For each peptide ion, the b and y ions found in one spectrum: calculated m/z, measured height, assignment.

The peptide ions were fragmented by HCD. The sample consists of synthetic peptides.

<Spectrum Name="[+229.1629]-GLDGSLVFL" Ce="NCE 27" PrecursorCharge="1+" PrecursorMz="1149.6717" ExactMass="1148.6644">
<mz_values>287.1917 400.2757 515.3027 572.3242 659.3562 772.4402 871.5087 1018.5771</mz_values>
<intensity_values>3 8 62 6 20 52 100 46</intensity_values>
<assignment>"b1" "b2" "b3" "b4" "b5" "b6" "b7" "b8"</assignment>
</Spectrum>

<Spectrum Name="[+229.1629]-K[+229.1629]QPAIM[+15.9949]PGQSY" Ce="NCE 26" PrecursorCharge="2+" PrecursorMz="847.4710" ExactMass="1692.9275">
<mz_values>182.0812 269.1132 397.1718 498.8340 551.2460 572.3516 587.4281 620.8781 649.3887 698.2814 713.4180 715.4867 756.9341 812.5394 883.5765 979.4553 996.6606 1107.5139 1143.6960 1297.7703</mz_values>
<intensity_values>2 2 3 15 94 61 13 3 17 18 77 27 49 2 19 13 58 3 100 5</intensity_values>
<assignment>"y1" "y2" "y3" "b5^2" "y5" "b6^2" "b1" "b7^2" "b8^2" "y6" "b9^2" "b2" "b10^2" "b3" "b4" "y9" "b5" "y10" "b6" "b8"</assignment>
</Spectrum>

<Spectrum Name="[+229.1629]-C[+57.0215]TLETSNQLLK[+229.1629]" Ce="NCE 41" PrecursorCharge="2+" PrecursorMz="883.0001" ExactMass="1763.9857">
<mz_values>376.2757 390.2009 489.3598 491.2485 602.4438 604.3326 730.5024 733.3752 834.4229 844.5453 921.4549 931.5774 1032.6251 1035.4978 1161.6677 1163.5564 1276.6405</mz_values>
<intensity_values>98 100 52 88 24 53 10 85 29 6 16 6 6 27 3 19 4</intensity_values>
<assignment>"y1" "b1" "y2" "b2" "y3" "b3" "y4" "b4" "b5" "y5" "b6" "y6" "y7" "b7" "y8" "b8" "b9"</assignment>
</Spectrum>

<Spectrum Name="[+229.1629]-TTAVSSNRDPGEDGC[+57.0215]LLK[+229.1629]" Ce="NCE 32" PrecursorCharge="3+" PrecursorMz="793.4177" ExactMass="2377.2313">
<mz_values>331.2179 376.2757 432.2656 489.3598 503.3027 523.7932 581.3067 602.4438 609.3235 629.8331 689.4031 722.8651 744.8875 776.4351 780.3786 819.4960 888.9410 890.4781 934.5229 938.4752 945.4467 973.9938 1001.9887 1024.5176 1046.5792 1063.5656 1120.5870 1161.6061 1217.6398 1315.6804 1332.6666</mz_values>
<intensity_values>15 45 5 17 15 13 100 7 10 2 10 12 6 13 87 74 9 5 13 8 8 4 10 10 3 6 3 10 52 3 4</intensity_values>
<assignment>"b1" "y1" "b2" "y2" "b3" "b8^2" "b9^2" "y3" "y9^2" "b10^2" "b5" "b12^2" "y11^2" "b6" "b13^2" "y5" "y14^2" "b7" "y6" "y15^2" "b16^2" "y16^2" "b17^2" "y17^2" "b8" "y7" "y8" "b9" "y9" "b11" "y10"</assignment>
</Spectrum>

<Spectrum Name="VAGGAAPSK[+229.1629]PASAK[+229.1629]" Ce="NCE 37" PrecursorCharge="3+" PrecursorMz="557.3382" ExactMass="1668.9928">
<mz_values>171.1128 228.1343 285.1557 351.7210 356.1928 376.2757 427.2299 447.3128 530.3500 534.3448 573.8660 605.3820 622.3923 657.9109 693.4294 702.4348 721.9402 750.4509 785.9695 1243.7775</mz_values>
<intensity_values>9 2 2 4 6 8 3 4 7 9 8 4 100 22 5 40 4 31 8 2</intensity_values>
<assignment>"b2" "b3" "b4" "y5^2" "b5" "y1" "b6" "y2" "y6^2" "y3" "y7^2" "y4" "y8^2" "y9^2" "y10^2" "y5" "y11^2" "y12^2" "y13^2" "y8"</assignment>
</Spectrum>

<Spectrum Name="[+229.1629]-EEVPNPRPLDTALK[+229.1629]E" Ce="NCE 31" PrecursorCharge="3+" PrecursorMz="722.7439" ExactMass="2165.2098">
<mz_values>488.2554 526.2903 587.3238 688.8722 790.4872 798.4195</mz_values>
<intensity_values>12 25 25 100 50 12</intensity_values>
<assignment>"b2" "b7^2" "b3" "b10^2" "y5" "b5"</assignment>
</Spectrum>